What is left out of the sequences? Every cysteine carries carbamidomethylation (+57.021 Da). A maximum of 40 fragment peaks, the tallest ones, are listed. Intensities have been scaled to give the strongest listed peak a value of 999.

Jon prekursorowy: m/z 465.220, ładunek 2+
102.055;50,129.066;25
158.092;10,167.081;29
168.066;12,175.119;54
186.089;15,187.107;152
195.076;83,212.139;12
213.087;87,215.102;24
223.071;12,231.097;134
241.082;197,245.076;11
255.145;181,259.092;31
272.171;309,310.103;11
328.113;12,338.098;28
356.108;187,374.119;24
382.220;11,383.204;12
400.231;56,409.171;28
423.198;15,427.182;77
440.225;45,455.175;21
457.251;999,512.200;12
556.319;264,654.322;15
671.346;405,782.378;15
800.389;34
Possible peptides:
- EEDVGQPR | near certain, 99%
PTMs: none
Elemental formula: C37H60N12O16
Share of listed intensity explained: 88%
Bonds covered: 7 of 7
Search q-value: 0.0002
Measured neutral mass: 928.425 Da
Order not shown by the fragments: none
Peak annotations: 102.055 [a1], 158.092 [y1-NH3], 175.119 [y1], 186.089 [int. GQ], 187.107 [int. DV-CO], 215.102 [int. DV], 231.097 [a2], 241.082 [b2-H2O], 245.076 [int. ED], 255.145 [y2-NH3], 259.092 [b2], 272.171 [y2], 356.108 [b3-H2O], 374.119 [b3], 382.220 [y3-H2O], 383.204 [y3-NH3], 400.231 [y3], 440.225 [y4-NH3], 455.175 [b4-H2O], 457.251 [y4], 512.200 [b5-H2O], 556.319 [y5], 654.322 [y6-NH3], 671.346 [y6], 782.378 [y7-H2O], 800.389 [y7]

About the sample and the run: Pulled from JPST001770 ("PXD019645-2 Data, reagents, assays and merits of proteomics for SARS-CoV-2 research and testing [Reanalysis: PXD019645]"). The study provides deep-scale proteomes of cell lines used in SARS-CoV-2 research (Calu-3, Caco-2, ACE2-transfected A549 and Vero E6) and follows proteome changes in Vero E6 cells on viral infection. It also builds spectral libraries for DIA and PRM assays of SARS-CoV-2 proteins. Enzyme used for proteolysis: trypsin. MS instrument: Orbitrap Fusion Lumos.